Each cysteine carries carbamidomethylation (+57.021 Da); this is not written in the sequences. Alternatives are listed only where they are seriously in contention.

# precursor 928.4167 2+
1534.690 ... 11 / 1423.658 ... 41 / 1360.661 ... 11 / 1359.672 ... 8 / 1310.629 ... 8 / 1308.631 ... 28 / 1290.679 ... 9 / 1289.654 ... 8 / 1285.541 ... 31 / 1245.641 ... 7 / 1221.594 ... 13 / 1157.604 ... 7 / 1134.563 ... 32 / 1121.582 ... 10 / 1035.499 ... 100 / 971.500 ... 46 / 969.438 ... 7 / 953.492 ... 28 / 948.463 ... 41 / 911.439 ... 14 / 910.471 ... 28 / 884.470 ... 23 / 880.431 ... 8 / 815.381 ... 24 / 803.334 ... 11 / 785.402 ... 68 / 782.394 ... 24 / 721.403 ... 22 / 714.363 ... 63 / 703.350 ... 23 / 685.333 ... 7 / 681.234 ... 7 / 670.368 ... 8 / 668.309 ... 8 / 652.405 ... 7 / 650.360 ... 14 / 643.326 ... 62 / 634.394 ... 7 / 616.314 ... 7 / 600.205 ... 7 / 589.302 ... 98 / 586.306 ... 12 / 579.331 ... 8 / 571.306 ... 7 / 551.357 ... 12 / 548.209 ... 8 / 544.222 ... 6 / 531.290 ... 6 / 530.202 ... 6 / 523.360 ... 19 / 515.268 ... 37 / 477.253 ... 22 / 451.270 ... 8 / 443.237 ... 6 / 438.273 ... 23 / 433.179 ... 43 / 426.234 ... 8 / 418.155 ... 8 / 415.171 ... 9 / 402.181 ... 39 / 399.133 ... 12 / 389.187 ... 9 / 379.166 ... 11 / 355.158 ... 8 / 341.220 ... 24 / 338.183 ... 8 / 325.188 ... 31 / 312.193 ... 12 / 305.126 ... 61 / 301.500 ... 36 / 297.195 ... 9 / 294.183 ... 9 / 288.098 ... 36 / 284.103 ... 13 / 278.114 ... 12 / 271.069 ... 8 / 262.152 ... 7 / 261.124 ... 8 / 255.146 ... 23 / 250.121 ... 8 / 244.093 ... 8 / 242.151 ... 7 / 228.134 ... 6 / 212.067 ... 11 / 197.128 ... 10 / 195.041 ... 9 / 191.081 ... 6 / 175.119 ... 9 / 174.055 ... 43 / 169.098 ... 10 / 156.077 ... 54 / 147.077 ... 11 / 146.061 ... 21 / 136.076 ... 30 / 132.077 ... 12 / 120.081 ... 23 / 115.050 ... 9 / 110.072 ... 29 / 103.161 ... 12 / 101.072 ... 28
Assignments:
156.077  y1 +H
255.146  y2 +V
402.181  y3 +M[+15.9949]
515.268  y4 +L
586.306  y5 +A
643.326  y6 +G
714.363  y7 +A
785.402  y8 +A
948.463  y9 +Y
1035.499  y10 +S
1134.563  y11 +V
1221.594  y12 +S
1308.631  y13 +S
1423.658  y14 +D
305.126  b2 +NW[+3.9949]
433.179  b3 +Q
548.209  b4 +D
338.183  y3-64
451.270  y4-64
579.331  y6-64
650.360  y7-64
721.403  y8-64
884.470  y9-64
971.500  y10-64
1157.604  y12-64
1534.690  y15-17
288.098  b2-17
415.171  b3-18
530.202  b4-18
803.334  b7-18
242.151  internal GAL
244.093  internal QD
389.187  internal GALM[+15.9949]
418.155  internal QDSS
101.072  imm(Q)
110.072  imm(H)
136.076  imm(Y)
Assignment: NW[+3.9949]QDSSVSYAAGALM[+15.9949]VH
How sure: highly likely
Modifications: oxidation to kynurenine on W2 and oxidation on M15
Elemental formula: C79H118N22O28S
Matched intensity: 53%
Source protein: Protein MEMO1 (MEMO1, A0A8V0XXE6)
Residues: 313-329
Order taken from the database: N1-W2

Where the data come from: Protease used: trypsin. Fragmentation: HCD; instrument: Q Exactive.